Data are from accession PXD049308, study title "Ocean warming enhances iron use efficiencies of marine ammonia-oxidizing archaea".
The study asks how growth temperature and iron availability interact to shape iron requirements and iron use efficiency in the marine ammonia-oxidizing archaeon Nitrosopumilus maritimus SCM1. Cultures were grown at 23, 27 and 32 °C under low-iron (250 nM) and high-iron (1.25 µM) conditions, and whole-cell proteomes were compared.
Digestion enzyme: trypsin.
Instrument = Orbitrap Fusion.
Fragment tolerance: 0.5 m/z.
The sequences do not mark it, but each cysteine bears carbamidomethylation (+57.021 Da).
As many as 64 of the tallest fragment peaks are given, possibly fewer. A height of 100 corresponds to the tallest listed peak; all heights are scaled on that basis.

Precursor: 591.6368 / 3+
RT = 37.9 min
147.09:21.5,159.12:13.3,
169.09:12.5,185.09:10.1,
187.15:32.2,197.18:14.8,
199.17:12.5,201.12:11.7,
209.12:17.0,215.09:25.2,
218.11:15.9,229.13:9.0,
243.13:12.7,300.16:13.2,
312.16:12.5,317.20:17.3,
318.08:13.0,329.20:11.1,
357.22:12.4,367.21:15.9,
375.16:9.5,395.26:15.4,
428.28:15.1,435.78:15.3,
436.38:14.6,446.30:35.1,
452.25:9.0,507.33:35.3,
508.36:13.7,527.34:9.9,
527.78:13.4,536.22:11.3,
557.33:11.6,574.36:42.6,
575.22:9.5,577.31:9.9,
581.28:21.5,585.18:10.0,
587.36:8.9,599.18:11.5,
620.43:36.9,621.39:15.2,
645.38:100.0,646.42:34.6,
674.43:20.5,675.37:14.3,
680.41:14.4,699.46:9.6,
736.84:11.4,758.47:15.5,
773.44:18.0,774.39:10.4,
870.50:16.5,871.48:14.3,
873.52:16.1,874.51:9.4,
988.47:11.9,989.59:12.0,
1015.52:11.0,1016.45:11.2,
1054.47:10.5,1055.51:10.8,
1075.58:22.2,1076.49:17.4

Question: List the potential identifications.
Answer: EIGLGEVSDDLAQEVAK [0.99]

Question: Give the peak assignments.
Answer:
147.09 y1+
159.12 y3++
201.12 y2-NH3+
218.11 y2+
243.13 b2+
300.16 b3+
317.20 y3+
395.26 b4-H2O+
428.28 y4-H2O+ or y8-H2O++
446.30 y4+
452.25 b5-H2O+
557.33 y5-NH3+
574.36 y5+
575.22 y5+ M+1
581.28 b6-H2O+
645.38 y6+
646.42 y6+ M+1
680.41 b7-H2O+
758.47 y7+
873.52 y8+
874.51 y8+ M+1
988.47 y9+
1015.52 b10+
1075.58 y10+
1076.49 y10+ M+1

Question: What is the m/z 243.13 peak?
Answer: At m/z 243.13 the ion is b2+, which denotes the first 2 residues (EI), charge 1+.